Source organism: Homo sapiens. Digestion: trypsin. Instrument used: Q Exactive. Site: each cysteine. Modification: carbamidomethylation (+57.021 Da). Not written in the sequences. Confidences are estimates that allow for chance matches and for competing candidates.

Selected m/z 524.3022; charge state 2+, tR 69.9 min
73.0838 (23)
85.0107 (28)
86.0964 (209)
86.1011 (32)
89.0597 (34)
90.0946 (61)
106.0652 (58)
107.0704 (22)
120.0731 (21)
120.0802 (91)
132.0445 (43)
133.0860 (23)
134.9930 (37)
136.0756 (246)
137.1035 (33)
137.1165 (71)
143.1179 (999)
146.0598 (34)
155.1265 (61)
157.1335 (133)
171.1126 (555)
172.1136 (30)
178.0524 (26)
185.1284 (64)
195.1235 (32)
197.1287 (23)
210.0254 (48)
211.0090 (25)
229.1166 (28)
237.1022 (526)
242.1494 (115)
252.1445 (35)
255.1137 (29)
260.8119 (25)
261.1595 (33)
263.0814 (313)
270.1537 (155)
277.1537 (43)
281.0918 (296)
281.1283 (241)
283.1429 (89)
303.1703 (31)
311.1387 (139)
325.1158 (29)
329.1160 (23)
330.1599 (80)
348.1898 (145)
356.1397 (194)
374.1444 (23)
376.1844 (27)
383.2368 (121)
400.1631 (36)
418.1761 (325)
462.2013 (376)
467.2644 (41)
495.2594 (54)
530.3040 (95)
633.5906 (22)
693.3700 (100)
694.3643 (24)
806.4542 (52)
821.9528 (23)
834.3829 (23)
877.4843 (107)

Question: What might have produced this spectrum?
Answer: AVALYFIDK(+8) 0.99

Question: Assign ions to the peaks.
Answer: 155.1265 y1; 270.1537 y2; 383.2368 y3; 530.3040 y4; 693.3700 y5; 806.4542 y6; 877.4843 y7; 171.1126 b2; 242.1494 b3; 137.1165 y1-H2O; 252.1445 y2-H2O; 143.1179 a2; 157.1335 internal AL-CO; 185.1284 internal AL; 229.1166 internal ID; 261.1595 internal FI; 277.1537 internal LY; 283.1429 internal YF-CO; 311.1387 internal YF; 348.1898 internal ALY; 376.1844 internal FID; 495.2594 internal ALYF; 86.0964 immonium L/I; 120.0802 immonium F; 136.0756 immonium Y; 172.1136 b2 iso1

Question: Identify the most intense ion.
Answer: m/z 143.1179 is labelled a2, which refers to the first 2 residues (AV), charge 1+, minus CO.